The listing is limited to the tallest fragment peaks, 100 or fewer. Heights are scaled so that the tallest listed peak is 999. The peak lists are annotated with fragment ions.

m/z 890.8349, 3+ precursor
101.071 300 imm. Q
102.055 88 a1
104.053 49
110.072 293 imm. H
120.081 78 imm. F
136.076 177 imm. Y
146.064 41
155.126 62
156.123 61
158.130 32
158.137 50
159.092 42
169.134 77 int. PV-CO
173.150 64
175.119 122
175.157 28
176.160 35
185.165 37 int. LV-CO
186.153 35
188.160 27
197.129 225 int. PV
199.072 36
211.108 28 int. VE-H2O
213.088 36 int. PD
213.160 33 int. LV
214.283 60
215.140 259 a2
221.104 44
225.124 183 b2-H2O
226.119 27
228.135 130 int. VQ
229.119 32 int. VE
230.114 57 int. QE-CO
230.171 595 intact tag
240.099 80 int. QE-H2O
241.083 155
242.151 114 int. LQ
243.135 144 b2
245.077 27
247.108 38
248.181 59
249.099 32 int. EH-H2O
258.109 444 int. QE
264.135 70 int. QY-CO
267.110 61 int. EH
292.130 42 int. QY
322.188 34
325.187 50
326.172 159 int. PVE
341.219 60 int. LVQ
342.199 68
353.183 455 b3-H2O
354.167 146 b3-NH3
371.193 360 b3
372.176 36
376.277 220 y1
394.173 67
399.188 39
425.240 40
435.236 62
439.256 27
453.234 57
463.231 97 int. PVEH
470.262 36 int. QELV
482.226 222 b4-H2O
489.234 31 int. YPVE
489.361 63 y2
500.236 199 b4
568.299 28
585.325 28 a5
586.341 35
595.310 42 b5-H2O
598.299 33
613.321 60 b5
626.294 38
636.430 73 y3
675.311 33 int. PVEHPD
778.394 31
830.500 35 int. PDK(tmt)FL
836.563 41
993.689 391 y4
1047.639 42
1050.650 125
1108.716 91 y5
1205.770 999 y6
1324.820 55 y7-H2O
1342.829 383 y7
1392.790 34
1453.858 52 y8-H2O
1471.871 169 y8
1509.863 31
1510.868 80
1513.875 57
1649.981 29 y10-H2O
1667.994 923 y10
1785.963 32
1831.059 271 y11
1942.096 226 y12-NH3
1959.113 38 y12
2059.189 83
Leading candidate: ELQELVQYPVEHPDK(tmt)FLK(tmt)
Probability: 0.99
Other possibilities: none
Elemental formula: C119[13C]8H198N26[15N]2O34
Precursor mass error: -0.2 ppm
Intensity explained: 81%
Cleavages seen: 15 of 17
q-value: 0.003
From protein: Transitional endoplasmic reticulum ATPase (VCP, P55072)
Species: Homo sapiens
Measured neutral mass: 2669.483 Da

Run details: Species of origin: Homo sapiens. The sample: strain: iPSC line with NKX2-1 GFP and SFTPC tdTomato reporters; material: iPSC-derived alveolar epithelial type 2 cells; genotype: doxycycline-inducible KRAS G12D in AAVS1; extract: whole proteome; tmt mix: doxycycline vs vehicle. Peptides were generated by digestion with trypsin. The data come from Q Exactive HF-X. Where isotope peaks gave a fragment's charge, it was converted to its singly charged m/z.